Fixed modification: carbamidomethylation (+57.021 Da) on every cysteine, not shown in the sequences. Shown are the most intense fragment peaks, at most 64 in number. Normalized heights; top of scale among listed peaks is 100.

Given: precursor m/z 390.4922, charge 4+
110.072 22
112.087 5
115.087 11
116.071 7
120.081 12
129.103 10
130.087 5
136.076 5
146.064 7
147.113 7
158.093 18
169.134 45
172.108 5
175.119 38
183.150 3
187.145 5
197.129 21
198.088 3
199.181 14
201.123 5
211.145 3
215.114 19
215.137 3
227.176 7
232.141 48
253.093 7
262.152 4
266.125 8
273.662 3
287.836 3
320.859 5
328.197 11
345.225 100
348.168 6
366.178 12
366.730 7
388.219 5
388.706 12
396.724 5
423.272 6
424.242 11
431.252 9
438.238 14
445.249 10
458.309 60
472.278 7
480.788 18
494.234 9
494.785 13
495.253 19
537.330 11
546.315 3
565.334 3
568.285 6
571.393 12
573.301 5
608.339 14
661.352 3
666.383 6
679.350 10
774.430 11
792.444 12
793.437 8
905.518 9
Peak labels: y1 +R 175.119, y2 +G 232.141, y3 +L 345.225, y4 +L 458.309, y5 +L 571.393, b3 +IDH 366.178, b4 +Q 494.234, b6 +GK 679.350, b7 +L 792.444, b7^2 396.724, b8^2 +P 445.249, b9^2 +V 494.785, y1-NH3 158.093, y2-NH3 215.114, y3-NH3 328.197, b3-H2O 348.168, b7-H2O 774.430, a2 201.123, int. PV-CO 169.134, int. LP-CO 183.150, int. PV 197.129, int. LL-CO 199.181, int. LP 211.145, int. LL 227.176, int. DH 253.093, int. HQ 266.125, Imm-H 110.072, Imm-R-NH3 112.087
ID: IDHQGKLPVLLLGR (confidence 99%)
Modifications: none | Calculated monoisotopic mass: 1557.9355 Da | Matched intensity: 66% | Cleavages seen: 10 of 13 | Source protein: Serine protease HTRA1 (Htra1, Q9R118) | Protein's organism: Mus musculus | Residues whose order the peaks leave open: I1-H3, G5-K6

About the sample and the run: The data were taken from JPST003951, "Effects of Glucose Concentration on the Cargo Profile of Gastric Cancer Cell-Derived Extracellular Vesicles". Sample organism: Mus musculus. Sample details: strain: GAN-KP gastric cancer cells; material: extracellular vesicles from conditioned medium. Proteolysis: trypsin. Instrument: Q Exactive.